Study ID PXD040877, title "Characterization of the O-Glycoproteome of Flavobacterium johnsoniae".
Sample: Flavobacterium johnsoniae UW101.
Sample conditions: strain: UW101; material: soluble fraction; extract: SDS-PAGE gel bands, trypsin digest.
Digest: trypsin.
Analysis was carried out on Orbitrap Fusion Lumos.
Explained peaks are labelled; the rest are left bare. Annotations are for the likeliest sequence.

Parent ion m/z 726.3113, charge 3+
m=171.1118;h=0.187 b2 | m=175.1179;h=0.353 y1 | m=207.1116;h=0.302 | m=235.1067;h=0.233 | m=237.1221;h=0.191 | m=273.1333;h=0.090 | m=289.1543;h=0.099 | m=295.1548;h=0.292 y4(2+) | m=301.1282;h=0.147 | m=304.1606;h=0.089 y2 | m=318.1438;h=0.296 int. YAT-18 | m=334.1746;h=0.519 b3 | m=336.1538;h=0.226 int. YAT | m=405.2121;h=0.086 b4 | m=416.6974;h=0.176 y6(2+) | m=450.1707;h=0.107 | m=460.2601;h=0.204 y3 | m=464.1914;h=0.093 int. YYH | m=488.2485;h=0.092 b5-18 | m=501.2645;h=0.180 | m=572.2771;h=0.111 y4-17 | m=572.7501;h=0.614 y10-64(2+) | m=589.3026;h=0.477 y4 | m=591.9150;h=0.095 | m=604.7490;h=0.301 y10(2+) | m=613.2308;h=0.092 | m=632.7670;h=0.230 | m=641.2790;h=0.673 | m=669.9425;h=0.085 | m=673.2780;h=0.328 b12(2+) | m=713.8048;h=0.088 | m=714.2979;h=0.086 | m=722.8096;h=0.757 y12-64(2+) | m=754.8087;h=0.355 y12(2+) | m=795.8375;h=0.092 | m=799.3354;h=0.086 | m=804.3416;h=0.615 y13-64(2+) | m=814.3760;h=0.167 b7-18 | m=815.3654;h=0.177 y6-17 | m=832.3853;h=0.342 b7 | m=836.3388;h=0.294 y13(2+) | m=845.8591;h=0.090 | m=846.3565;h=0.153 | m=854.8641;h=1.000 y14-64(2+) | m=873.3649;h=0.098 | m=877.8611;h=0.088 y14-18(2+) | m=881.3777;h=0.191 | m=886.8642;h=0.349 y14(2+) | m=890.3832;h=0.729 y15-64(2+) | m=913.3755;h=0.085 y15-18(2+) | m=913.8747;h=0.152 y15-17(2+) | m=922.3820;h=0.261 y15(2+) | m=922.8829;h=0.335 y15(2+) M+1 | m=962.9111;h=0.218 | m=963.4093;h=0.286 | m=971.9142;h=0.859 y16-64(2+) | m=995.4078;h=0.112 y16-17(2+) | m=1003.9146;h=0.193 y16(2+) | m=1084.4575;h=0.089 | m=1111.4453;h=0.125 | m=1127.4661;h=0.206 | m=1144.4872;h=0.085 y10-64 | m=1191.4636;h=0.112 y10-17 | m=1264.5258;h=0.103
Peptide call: GIYATYYHGGM[Oxidation]DQDERER, probability 99%
Molecular formula: C92H133N27O33S | Monoisotopic mass: 2175.9280 Da | Precursor error: -7.3 ppm | Explained intensity: 72% | Backbone bonds with an ion: 12 of 17 | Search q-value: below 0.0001 | Protein's organism: Flavobacterium johnsoniae | Neutral mass: 2175.912 Da